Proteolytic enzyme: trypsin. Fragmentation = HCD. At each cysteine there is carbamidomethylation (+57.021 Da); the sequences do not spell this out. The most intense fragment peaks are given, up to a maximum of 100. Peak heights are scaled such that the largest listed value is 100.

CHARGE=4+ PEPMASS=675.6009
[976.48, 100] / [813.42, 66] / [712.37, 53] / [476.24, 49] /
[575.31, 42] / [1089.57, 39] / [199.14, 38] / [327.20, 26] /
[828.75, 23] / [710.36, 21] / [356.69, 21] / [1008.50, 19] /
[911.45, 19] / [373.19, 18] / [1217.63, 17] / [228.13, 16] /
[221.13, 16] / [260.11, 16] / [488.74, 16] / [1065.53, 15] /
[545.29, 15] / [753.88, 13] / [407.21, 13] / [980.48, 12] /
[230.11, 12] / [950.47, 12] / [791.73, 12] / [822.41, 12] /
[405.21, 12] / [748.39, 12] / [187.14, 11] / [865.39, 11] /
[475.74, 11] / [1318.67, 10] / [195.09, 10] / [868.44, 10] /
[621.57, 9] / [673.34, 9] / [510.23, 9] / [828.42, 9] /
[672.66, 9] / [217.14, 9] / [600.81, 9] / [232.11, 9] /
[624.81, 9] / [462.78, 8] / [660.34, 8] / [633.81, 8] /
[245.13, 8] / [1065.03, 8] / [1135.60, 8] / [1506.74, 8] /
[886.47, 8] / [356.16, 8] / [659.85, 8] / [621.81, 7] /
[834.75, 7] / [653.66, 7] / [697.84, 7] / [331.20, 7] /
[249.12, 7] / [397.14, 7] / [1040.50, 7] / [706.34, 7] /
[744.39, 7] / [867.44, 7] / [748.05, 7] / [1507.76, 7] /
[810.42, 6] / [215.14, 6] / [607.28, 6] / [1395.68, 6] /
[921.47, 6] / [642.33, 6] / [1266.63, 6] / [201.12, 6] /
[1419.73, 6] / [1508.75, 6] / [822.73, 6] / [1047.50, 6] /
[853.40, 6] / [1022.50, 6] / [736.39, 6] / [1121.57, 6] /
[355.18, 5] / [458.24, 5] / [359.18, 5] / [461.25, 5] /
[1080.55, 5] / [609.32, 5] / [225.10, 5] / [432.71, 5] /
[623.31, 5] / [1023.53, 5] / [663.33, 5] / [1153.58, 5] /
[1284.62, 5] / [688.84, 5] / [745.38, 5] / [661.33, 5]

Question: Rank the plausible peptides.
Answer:
#1 VVQMLLGHSDLSTTQIYTHVATER: near certain, 99%

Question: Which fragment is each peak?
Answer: 405.21 is y3; 476.24 is y4; 575.31 is y5; 712.37 is y6; 356.69 is y6 2+; 813.42 is y7; 407.21 is y7 2+; 976.48 is y8; 488.74 is y8 2+; 1089.57 is y9; 545.29 is y9 2+; 1217.63 is y10; 609.32 is y10 2+; 1318.67 is y11; 659.85 is y11 2+; 1419.73 is y12; 710.36 is y12 2+; 1506.74 is y13; 753.88 is y13 2+; 810.42 is y14 2+; 911.45 is y16 2+; 653.66 is y17 3+; 1008.50 is y18 2+; 672.66 is y18 3+; 1065.03 is y19 2+; 1121.57 is y20 2+; 748.05 is y20 3+; 791.73 is y21 3+; 867.44 is y23 3+; 199.14 is b2; 327.20 is b3; 458.24 is b4; 1080.55 is b10; 230.11 is y4-NH3 2+; 600.81 is y10-NH3 2+; 195.09 is internal GH; 201.12 is internal LS; 217.14 is internal ML-CO; 225.10 is internal HS; 228.13 is internal VQ; 232.11 is internal QM-CO; 245.13 is internal ML; 260.11 is internal QM; 359.18 is internal VQM; 373.19 is internal QML; 397.14 is internal GHSD; 660.34 is y11 2+ iso1; 748.39 is y20 3+ iso1; 1065.53 is y19 2+ iso1

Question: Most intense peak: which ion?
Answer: At m/z 976.48: y8, corresponding to the last 8 residues (YTHVATER), charge 1+.

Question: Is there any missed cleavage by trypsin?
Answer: Zero.